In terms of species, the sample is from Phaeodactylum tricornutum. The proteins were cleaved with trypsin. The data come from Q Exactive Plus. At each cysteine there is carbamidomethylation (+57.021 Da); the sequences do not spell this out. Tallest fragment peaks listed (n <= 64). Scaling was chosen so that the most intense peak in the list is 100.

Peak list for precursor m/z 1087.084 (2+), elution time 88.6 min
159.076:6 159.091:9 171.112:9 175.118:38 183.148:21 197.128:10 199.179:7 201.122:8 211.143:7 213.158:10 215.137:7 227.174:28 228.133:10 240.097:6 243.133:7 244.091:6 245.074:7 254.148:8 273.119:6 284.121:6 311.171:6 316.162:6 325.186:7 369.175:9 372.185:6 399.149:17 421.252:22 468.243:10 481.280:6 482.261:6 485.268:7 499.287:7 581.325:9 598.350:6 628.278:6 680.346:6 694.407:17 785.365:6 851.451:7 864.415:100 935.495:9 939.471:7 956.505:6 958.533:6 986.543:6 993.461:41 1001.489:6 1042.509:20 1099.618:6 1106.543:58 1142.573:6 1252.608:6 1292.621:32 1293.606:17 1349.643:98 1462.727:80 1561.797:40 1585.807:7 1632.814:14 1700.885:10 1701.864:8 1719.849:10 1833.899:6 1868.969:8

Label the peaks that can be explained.
864.415 y8
1349.643 y12
1462.727 y13
1106.543 y10
993.461 y9
1561.797 y14
175.118 y1
1292.621 y11
227.174 b2
421.252 y3
694.407 b7-NH3
1632.814 y15
1719.849 y16
228.133 LN internal
213.158 VL internal
159.091 Imm-W
171.112 AV internal
1701.864 y16-H2O
243.133 LE internal
199.179 a2
215.137 LE-CO internal
1833.899 y17
159.076 SA internal
273.119 NSA internal
372.185 NSAV internal

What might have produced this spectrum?
LLLNSAVLGWLEPSSGDVFR
Estimated confidence: near certain, 99%
Alternatives: none

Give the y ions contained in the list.
y1, y3, y8, y9, y10, y11, y12, y13, y14, y15, y16 and y17.

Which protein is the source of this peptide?
Uncharacterized protein (PTTT1_LOCUS310, A0A8J9WY88), residues 269 to 288.